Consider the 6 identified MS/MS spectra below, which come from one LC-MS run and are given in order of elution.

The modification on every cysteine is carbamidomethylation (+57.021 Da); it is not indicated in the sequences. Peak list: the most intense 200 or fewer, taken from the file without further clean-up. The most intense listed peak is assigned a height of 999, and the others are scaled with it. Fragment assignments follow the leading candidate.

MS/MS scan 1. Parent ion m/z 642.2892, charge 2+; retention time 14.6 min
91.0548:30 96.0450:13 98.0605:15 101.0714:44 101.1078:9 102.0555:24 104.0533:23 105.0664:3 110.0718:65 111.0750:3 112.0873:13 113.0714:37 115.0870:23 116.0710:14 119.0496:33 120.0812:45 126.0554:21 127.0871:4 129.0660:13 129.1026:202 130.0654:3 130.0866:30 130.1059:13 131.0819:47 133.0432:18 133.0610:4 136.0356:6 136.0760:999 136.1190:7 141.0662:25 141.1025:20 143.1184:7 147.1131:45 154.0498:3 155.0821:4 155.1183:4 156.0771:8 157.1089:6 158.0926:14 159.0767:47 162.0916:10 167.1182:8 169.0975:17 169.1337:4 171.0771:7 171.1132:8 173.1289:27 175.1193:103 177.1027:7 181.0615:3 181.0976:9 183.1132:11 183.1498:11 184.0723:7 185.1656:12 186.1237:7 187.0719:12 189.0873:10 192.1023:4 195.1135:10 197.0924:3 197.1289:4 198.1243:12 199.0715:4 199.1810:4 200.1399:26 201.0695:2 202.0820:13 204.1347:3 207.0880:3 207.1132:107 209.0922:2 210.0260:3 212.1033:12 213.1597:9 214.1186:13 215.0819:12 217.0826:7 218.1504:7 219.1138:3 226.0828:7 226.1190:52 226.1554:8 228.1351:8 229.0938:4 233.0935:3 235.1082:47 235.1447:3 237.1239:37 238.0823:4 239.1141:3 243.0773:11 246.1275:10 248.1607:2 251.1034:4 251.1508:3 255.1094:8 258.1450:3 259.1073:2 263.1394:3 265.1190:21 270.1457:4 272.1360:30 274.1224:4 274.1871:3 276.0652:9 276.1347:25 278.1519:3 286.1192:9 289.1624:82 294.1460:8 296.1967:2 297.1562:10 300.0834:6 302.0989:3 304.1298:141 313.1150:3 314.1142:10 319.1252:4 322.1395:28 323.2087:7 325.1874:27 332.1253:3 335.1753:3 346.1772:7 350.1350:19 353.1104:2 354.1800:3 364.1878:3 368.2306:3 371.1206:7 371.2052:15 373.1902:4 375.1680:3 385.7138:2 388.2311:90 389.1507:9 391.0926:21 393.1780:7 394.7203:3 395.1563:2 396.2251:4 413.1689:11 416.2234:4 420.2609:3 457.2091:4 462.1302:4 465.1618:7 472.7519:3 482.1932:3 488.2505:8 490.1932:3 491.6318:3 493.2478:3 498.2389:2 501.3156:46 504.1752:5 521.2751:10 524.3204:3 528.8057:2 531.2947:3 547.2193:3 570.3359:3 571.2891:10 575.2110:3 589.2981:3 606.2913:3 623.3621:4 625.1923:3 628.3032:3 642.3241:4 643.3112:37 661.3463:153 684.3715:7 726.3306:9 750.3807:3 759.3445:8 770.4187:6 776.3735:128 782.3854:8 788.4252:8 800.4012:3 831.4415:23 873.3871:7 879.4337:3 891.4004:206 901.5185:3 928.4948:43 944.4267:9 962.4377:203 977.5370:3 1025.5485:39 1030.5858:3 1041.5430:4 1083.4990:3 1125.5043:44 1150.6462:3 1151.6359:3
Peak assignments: y1 175.1193, y2 289.1624, y3 388.2311, y4 501.3156, y5 661.3463, y6 776.3735, y7 891.4004, y8 962.4377, y9 1125.5043, b2 159.0767, b3 322.1395, b4 393.1780, y1-H2O 157.1089, y1-NH3 158.0926, y2-NH3 272.1360, y3-NH3 371.2052, y6-NH3 759.3445, y7-H2O 873.3871, y8-H2O 944.4267, b2-H2O 141.0662, b3-H2O 304.1298, b4-H2O 375.1680, b5-H2O 490.1932, a2 131.0819, a3 294.1460, int IV-CO 185.1656, int VN-CO 186.1237, int AD 187.0719, int YA-CO 207.1132, int IV 213.1597, int VN 214.1186, int YA 235.1082, int TY-CO 237.1239, int CI-CO 246.1275, int TY 265.1190, int CI 274.1224, int DC 276.0652, int ADD 302.0989, int YAD 350.1350, int CIV 373.1902, int DCI 389.1507, int DDC 391.0926, int ADDC 462.1302, int YADD 465.1618, int DDCI 504.1752, imm R-NH3 112.0873, imm C(cam) 133.0432, imm Y 136.0760
What it could be:
- GTYADDCIVNR | 99%

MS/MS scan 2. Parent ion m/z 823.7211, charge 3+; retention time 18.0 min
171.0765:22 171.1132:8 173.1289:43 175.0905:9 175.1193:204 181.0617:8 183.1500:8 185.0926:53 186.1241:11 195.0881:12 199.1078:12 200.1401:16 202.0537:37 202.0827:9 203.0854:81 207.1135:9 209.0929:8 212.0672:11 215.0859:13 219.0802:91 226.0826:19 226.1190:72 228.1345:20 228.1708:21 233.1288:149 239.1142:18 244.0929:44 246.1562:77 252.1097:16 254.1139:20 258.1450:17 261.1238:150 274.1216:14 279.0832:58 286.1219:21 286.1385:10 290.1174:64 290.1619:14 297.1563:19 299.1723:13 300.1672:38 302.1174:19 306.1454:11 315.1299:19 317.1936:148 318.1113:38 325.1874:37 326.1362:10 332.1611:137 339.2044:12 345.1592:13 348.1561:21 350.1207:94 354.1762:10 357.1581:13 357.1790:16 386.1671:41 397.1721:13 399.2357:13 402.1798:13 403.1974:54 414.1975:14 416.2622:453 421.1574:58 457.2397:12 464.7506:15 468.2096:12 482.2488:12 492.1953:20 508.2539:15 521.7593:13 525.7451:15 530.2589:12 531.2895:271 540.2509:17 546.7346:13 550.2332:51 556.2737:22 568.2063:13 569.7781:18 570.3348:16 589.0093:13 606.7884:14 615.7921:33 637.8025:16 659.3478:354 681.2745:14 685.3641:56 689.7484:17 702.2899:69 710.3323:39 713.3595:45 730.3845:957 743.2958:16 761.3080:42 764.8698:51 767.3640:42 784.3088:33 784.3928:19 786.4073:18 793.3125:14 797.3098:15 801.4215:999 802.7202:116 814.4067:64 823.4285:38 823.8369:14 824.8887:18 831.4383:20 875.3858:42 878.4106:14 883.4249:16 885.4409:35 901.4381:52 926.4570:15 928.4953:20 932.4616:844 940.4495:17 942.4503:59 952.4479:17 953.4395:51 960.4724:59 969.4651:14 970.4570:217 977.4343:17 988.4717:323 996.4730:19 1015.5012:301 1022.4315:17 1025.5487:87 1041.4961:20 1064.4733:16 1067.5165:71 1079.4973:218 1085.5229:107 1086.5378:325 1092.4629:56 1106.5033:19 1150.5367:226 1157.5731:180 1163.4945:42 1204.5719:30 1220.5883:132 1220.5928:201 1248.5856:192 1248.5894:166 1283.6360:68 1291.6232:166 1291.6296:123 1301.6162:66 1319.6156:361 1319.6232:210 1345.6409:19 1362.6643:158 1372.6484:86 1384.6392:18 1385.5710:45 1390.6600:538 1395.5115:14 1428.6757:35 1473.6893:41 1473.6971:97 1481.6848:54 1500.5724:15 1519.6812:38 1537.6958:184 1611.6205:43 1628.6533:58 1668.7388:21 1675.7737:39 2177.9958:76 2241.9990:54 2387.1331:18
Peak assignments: y1 175.1193, y2 246.1562, y3 317.1936, y4 416.2622, y5 531.2895, y6 659.3478, y7 730.3845, y8 801.4215, y9 932.4616, y10 1079.4973, y10 2+ 540.2509, y11 1150.5367, y13 1384.6392, y14 1481.6848, y21 2241.9990, b2 228.1708, b5 570.3348, b6 685.3641, b7 814.4067, b8 901.4381, b9 988.4717, b10 1085.5229, b11 1248.5856, b12 1319.6232, b13 1390.6600, b14 1537.6958, b15 1668.7388, y3-NH3 300.1672, y4-NH3 399.2357, y7-NH3 713.3595, y7-NH3 2+ 357.1790, y8-NH3 784.3928, y10-CH4SO 1015.5012, y10-CH4SO 2+ 508.2539, y11-CH4SO 1086.5378, y12-CH4SO 1157.5731, y21-CH4SO 2177.9958, b4-NH3 2+ 199.1078, b8-H2O 883.4249, b9-H2O 970.4570, b10-H2O 1067.5165, b11-H2O 2+ 615.7921, b12-H2O 1301.6162, b13-H2O 1372.6484, b14-CH4SO 1473.6971, b14-H2O 1519.6812, b16-CH4SO 1675.7737, a7 786.4073, a9 960.4724, a11 1220.5928, a12 1291.6296, a13 1362.6643, int VA 171.1132, int MA-CO 175.0905, int SP 185.0926, int KA 200.1401, int MA 203.0854, int AM(ox) 219.0802, int PY-CO 233.1288, int QD 244.0929, int PY 261.1238, int MAA 274.1216, int M(ox)M 279.0832, int DVA 286.1385, int AAM(ox) 290.1174, int YAA 306.1454, int AQD 315.1299, int PYA 332.1611, int SPY 348.1561, int AM(ox)M 350.1207, int AAQD 386.1671, int MAAQ 402.1798, int PYAA 403.1974, int AQDV 414.1975, int AAM(ox)M 421.1574, int PYAAM(ox) 550.2332, int PYAAM(ox)M 681.2745
What it could be:
- VKADRDESSPYAAM(ox)MAAQDVAAR | 99%

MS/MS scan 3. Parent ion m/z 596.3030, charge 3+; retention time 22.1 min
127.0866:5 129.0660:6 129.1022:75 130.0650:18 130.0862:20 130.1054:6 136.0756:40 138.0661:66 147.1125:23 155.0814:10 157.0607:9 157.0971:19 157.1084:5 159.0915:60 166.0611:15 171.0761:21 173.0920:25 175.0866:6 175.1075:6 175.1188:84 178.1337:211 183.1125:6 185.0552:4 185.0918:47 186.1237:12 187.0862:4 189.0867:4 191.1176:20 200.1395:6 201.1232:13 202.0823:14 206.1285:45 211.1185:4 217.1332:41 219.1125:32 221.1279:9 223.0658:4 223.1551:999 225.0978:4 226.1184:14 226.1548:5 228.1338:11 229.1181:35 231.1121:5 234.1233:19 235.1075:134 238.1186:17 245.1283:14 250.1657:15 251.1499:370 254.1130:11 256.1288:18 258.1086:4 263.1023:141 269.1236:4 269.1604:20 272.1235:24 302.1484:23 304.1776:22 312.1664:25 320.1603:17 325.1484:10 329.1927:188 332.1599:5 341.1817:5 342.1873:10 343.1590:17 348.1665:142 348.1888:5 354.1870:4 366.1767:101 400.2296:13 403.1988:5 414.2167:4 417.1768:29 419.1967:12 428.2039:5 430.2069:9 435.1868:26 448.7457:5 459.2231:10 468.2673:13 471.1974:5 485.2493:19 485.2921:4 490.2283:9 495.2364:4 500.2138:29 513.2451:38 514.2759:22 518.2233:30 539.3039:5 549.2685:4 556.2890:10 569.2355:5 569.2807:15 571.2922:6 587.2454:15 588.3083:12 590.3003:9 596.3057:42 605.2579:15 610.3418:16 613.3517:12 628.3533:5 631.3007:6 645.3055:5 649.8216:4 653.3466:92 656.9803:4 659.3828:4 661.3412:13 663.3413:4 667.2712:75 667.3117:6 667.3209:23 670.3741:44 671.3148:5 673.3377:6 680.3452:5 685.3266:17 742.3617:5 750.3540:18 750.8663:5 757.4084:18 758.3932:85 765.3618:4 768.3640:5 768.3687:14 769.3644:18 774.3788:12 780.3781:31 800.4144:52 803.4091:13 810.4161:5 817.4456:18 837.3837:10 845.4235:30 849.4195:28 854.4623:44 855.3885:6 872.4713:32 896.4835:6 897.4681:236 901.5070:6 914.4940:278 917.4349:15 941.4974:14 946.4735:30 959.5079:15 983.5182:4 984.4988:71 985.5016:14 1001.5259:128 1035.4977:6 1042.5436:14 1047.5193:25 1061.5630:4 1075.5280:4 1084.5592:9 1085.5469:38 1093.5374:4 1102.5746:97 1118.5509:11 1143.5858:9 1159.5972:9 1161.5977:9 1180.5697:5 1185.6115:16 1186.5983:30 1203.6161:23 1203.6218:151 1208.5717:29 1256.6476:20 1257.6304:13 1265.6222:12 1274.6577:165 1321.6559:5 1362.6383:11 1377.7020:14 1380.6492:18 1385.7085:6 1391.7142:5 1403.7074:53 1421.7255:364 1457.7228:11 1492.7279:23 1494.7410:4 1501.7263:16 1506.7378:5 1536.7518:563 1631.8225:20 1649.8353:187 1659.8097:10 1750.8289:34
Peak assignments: y1 175.1188, y3 329.1927, y4 485.2921, y6 613.3517, y7 670.3741, y8 817.4456, y9 914.4940, y10 1001.5259, y11 1102.5746, y12 1203.6218, y13 1274.6577, y14 1421.7255, y15 1536.7518, y16 1649.8353, b2 251.1499, b3 366.1767, b4 513.2451, b6 685.3266, y1-H2O 157.1084, y3-NH3 312.1664, y4-NH3 468.2673, y5-NH3 539.3039, y7-NH3 653.3466, y8-NH3 800.4144, y9-NH3 897.4681, y10-H2O 983.5182, y10-NH3 984.4988, y11-H2O 1084.5592, y11-NH3 1085.5469, y12-H2O 1185.6115, y12-NH3 1186.5983, y13-H2O 1256.6476, y13-NH3 1257.6304, y14-H2O 1403.7074, y16-H2O 1631.8225, b3-H2O 348.1665, b4-H2O 495.2364, b6-H2O 667.3209, b7-H2O 768.3687, b8-H2O 2+ 428.2039, a2 223.1551, a4 485.2493, p-H2O 3+ 590.3003, p 3+ 596.3057, int PG-CO 127.0866, int GA 129.0660, int PG 155.0814, int SP-CO 157.0971, int TS-H2O 171.0761, int AT 173.0920, int SP 185.0918, int TS 189.0867, int FA-CO 191.1176, int ID-CO 201.1232, int PF-CO 217.1332, int FA 219.1125, int ID 229.1181, int DF-CO 235.1075, int PF 245.1283, int DF 263.1023, int PFG 302.1484, int FAT 320.1603, int SPF 332.1599, int GGAR 342.1873, int PFGGA 430.2069, int DFAT 435.1868, y10-NH3 M+1 985.5016
What it could be:
- HIDFATTSPFGGARPGR | 99%

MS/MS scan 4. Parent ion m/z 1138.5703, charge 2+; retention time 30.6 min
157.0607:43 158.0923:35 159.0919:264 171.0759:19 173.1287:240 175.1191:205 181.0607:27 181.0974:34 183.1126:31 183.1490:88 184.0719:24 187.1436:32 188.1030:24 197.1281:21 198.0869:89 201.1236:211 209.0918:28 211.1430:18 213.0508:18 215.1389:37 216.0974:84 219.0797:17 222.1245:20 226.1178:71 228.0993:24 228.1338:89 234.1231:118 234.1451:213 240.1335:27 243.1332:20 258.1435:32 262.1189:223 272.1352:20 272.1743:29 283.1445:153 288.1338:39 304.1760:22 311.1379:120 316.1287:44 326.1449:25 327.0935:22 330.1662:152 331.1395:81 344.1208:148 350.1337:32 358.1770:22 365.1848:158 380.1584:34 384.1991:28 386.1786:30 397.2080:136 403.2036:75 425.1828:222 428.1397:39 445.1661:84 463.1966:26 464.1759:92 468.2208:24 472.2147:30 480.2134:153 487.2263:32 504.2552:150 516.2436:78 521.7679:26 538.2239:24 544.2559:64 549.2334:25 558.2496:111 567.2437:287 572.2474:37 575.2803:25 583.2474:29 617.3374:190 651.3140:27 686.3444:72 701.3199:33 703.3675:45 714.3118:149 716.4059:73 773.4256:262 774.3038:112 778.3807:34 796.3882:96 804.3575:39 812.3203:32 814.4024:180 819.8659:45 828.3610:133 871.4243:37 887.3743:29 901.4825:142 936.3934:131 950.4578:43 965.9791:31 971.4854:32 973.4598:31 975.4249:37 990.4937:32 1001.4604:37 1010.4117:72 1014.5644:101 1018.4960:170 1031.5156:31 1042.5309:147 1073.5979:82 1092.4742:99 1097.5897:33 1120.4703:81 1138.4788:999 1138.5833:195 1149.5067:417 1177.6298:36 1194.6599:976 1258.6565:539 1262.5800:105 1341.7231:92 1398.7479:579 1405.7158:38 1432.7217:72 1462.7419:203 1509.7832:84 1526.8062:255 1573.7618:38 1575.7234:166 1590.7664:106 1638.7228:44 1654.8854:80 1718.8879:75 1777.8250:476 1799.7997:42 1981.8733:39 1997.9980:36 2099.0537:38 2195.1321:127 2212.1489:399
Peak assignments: y1 175.1191, y3 403.2036, y4 504.2552, y5 617.3374, y6 716.4059, y7 773.4256, y8 901.4825, y9 1014.5644, y11 1258.6565, y12 1405.7158, y12 2+ 703.3675, y13 1462.7419, y15 1718.8879, y19 2+ 1031.5156, b2 215.1389, b6 558.2496, b7 686.3444, b8 814.4024, b9 871.4243, b10 1018.4960, b12 1262.5800, y1-NH3 158.0923, y2-NH3 272.1352, y3-NH3 386.1786, y4-NH3 487.2263, y11-CH4SO 1194.6599, y12-CH4SO 1341.7231, y13-CH4SO 1398.7479, y14-CH4SO 1526.8062, y14-NH3 1573.7618, y17-NH3 2+ 965.9791, y19-CH4SO 1997.9980, y20-CH4SO 2099.0537, b2-H2O 197.1281, b8-H2O 796.3882, b10-NH3 1001.4604, a2 187.1436, a10 990.4937, int TGG-H2O 198.0869, int TGG 216.0974, int GGND 344.1208, int PM(ox)I 358.1770
What it could be:
- ITGGNDKQGFPM(ox)IQGVLTNNR | 99%

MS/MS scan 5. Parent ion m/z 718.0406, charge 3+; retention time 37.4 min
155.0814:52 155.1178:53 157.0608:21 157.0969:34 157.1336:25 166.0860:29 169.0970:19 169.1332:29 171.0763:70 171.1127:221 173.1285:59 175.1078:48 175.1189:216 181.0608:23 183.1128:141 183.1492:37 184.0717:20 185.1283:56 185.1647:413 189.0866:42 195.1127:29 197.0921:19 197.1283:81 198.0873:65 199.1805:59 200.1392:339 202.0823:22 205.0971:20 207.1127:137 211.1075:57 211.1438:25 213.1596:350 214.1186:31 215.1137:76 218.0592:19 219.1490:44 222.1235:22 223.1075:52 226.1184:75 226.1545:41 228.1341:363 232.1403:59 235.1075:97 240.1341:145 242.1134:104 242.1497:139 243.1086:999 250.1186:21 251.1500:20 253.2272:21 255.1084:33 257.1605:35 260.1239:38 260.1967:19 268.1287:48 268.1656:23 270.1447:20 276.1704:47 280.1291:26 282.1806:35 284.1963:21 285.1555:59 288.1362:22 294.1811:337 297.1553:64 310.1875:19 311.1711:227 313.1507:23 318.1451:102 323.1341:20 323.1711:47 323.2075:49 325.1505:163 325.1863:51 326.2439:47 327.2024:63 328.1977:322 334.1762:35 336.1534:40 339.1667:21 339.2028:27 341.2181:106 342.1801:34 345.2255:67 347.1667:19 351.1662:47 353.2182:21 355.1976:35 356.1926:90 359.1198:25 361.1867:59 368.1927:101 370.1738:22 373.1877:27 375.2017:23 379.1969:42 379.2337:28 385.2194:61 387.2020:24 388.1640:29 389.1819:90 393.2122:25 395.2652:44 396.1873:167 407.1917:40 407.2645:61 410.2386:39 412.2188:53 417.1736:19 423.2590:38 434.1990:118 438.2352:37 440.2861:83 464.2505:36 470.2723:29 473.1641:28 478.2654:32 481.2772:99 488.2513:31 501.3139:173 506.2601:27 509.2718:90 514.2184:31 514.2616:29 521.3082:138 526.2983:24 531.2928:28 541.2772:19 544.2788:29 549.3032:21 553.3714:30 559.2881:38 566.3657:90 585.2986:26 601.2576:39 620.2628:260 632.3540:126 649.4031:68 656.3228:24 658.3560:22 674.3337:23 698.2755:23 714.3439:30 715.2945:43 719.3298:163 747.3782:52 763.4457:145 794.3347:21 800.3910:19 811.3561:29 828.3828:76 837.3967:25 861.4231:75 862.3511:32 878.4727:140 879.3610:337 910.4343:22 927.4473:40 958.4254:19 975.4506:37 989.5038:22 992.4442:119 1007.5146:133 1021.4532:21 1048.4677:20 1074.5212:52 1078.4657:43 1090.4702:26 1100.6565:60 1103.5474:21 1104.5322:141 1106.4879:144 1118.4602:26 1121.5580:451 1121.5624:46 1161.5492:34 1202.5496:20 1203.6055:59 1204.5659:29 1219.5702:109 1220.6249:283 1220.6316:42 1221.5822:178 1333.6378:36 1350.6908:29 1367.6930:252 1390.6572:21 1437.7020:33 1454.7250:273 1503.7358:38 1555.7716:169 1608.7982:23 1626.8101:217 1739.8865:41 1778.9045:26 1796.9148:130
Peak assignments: y2 294.1811, y3 407.2645, y4 521.3082, y5 649.4031, y6 763.4457, y7 878.4727, y8 1007.5146, y9 1121.5580, y10 1220.6249, y11 1367.6930, y12 1454.7250, y13 1555.7716, y14 1626.8101, y15 1739.8865, y16 1796.9148, b3 243.1086, b4 356.1926, b6 526.2983, y2-H2O 276.1704, y8-H2O 989.5038, y9-H2O 1103.5474, y9-NH3 1104.5322, y10-NH3 1203.6055, y12-NH3 1437.7020, y14-H2O 1608.7982, y16-H2O 1778.9045, b4-NH3 339.1667, b5-NH3 396.1873, b6-NH3 509.2718, a3 215.1137, a4 328.1977, int ATS-H2O 242.1134, int GIA 242.1497, int ATS 260.1239, int IGI 284.1963, int GNI 285.1555, int TSF-H2O 318.1451, int SFV 334.1762, int TSF 336.1534, int NED 359.1198, int FVN 361.1867, int NIF 375.2017, int ATSF 407.1917, int NKNI 470.2723, int NEDN 473.1641
What it could be:
- AGNIGIATSFVNEDNKNIFK | 99%

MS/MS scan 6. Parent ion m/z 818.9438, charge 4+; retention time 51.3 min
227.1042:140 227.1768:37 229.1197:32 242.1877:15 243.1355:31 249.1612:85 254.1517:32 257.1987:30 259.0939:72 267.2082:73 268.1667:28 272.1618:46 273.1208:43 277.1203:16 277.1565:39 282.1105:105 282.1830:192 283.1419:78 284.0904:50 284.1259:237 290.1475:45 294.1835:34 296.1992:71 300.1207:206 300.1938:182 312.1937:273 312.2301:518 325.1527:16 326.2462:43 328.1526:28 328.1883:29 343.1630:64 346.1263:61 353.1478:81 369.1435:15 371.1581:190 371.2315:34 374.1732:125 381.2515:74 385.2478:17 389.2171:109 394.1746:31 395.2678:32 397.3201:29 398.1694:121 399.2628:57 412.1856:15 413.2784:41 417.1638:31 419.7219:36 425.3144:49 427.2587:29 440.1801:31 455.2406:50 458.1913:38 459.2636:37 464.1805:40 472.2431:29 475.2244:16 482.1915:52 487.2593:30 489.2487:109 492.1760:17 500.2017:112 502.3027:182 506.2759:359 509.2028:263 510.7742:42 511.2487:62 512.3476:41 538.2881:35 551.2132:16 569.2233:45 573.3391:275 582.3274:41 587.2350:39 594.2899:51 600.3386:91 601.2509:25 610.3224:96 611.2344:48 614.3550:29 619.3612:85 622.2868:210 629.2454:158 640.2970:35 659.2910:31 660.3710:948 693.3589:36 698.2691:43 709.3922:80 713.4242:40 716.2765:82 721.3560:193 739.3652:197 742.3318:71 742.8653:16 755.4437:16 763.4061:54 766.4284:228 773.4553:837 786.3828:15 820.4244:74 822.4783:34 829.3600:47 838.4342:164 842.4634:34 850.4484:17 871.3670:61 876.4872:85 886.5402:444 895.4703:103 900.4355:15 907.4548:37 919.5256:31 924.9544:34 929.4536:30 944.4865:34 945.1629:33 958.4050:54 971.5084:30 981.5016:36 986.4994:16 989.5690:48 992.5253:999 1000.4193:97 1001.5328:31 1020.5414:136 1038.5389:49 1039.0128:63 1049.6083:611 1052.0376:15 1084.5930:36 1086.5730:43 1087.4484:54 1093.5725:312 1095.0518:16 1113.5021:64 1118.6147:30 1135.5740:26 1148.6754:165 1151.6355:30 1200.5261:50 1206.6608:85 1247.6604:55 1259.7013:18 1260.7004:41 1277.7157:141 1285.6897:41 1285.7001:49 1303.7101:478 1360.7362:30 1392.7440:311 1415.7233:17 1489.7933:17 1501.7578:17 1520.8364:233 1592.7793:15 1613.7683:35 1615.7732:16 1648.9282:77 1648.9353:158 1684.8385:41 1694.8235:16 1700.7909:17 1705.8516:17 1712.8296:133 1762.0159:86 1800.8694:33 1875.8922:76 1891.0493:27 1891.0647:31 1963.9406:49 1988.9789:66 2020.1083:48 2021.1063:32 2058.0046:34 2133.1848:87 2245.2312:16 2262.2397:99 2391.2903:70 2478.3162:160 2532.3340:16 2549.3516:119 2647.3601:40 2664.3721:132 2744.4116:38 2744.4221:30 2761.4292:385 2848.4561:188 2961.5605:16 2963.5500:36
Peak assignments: y2 290.1475, y3 389.2171, y4 502.3027, y5 573.3391, y6 660.3710, y7 773.4553, y8 886.5402, y9 1049.6083, y10 1148.6754, y11 1277.7157, y12 1392.7440, y13 1520.8364, y14 1648.9282, y15 1762.0159, y16 1891.0647, y17 2020.1083, y18 2133.1848, y19 2262.2397, y20 2391.2903, y21 2478.3162, y22 2549.3516, y22 3+ 850.4484, y23 2664.3721, y24 2761.4292, y25 2848.4561, y26 2961.5605, b3 312.2301, b4 425.3144, b5 512.3476, y2-NH3 273.1208, y7-H2O 755.4437, y11-H2O 1259.7013, y11-NH3 1260.7004, y22-NH3 2532.3340, y23-NH3 2647.3601, y24-NH3 2744.4116, y25-H2O 2+ 1415.7233, a4 397.3201, int II 227.1768, int EV 229.1197, int IK 242.1877, int EL 243.1355, int YI-CO 249.1612, int ISA-H2O 254.1517, int KK 257.1987, int EE 259.0939, int ISA 272.1618, int YI 277.1565, int SPD-H2O 282.1105, int VLS-H2O 282.1830, int PDA 284.1259, int SPD 300.1207, int VLS 300.1938, int LVD 328.1883, int SEE 346.1263, int SPDA 371.1581, int EIK 371.2315, int IISA 385.2478, int VVLS 399.2628, int ASEE 417.1638, int KDEV 472.2431, int PDASE 500.2017, int PDASEE 629.2454, y17 M+1 2021.1063
What it could be:
- IVVLSPDASEELEEIKKDEVYIISALVDR | 99%

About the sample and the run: This one is from Plasmodium falciparum 3D7. The digest was prepared with trypsin. Note that the instrument was Q Exactive.